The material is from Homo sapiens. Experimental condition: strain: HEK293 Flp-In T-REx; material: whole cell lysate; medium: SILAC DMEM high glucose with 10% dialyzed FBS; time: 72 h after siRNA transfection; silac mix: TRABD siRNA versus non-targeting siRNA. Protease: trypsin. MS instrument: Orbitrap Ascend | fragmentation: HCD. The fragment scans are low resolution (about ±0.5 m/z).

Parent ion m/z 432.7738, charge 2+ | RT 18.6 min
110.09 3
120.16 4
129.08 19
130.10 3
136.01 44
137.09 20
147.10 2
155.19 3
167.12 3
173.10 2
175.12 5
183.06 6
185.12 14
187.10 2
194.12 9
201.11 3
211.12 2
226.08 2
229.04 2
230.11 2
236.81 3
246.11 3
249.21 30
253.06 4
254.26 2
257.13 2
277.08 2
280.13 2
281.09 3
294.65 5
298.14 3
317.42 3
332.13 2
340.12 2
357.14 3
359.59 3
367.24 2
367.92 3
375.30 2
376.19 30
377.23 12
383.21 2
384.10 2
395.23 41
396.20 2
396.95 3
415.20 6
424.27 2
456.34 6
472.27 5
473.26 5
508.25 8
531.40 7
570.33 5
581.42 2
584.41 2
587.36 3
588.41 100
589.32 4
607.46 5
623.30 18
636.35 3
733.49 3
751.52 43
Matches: {"LYGK[Label:13C(6)15N(2)]PIR[Label:13C(6)15N(4)]": "very strong"}
PTMs: a heavy SILAC label on K4 and a heavy SILAC label on R7; Formula: C28[13C]12H67N5[15N]6O9; Calculated mass: 863.5348 Da; Intensity explained: 60%; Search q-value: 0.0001; From protein: Splicing factor 3B subunit 4 (SF3B4, Q15427); Residues: 79-85; Organism: Homo sapiens
Ions assigned: 136.01 = immonium Y | 167.12 = y1-H2O | 185.12 = y1 | 249.21 = a2 | 277.08 = b2 | 298.14 = y2 | 376.19 = y6²⁺ | 395.23 = y3 | 396.20 = y3 13C | 531.40 = y4 | 588.41 = y5 | 589.32 = y5 13C | 733.49 = y6-H2O | 751.52 = y6